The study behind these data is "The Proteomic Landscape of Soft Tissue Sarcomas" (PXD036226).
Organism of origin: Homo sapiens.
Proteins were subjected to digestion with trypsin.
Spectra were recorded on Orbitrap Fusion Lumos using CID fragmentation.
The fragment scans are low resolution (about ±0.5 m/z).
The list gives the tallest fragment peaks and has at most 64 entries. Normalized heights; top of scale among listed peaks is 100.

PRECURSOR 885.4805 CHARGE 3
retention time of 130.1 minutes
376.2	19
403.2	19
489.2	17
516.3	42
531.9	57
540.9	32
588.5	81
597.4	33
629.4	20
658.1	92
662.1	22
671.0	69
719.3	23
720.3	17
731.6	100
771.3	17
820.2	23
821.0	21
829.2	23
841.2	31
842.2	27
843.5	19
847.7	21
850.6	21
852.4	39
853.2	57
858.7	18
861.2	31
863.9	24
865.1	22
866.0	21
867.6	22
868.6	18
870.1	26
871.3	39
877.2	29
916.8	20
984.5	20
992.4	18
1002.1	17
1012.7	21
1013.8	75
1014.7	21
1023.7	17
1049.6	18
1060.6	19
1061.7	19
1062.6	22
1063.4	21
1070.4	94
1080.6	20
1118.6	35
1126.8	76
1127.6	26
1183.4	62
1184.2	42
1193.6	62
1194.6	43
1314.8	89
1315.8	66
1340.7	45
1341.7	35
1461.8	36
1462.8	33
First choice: [TMT6plex]-EFTGSQNSIFPVFDNLLLLDR
Posterior probability: 90%
Could also be: none close
Elemental formula: C119[13C]4H189N28[15N]O36
Source protein: Vacuolar protein sorting-associated protein 33A (VPS33A, Q96AX1)
Location: 212-232
Taxon: Homo sapiens
Measured neutral mass: 2653.420 Da
Residues whose order the peaks leave open: E1-S5, Q6-S8, F13-L16, D20-R21
Explained peaks: [(403.2, "y3"), (516.3, "y4"), (629.4, "y5"), (1118.6, "y9"), (1314.8, "y11"), (658.1, "y11^2"), (1461.8, "y12"), (731.6, "y12^2"), (376.2, "b5^2"), (1080.6, "b8"), (1193.6, "b9"), (1340.7, "b10"), (671.0, "b10^2"), (719.3, "b11^2"), (1013.8, "b16^2"), (1070.4, "b17^2"), (1126.8, "b18^2"), (1183.4, "b19^2"), (1062.6, "b8-H2O"), (662.1, "b10-H2O^2"), (1194.6, "b9 iso1"), (1315.8, "y11 iso1"), (1341.7, "b10 iso1"), (1462.8, "y12 iso1")]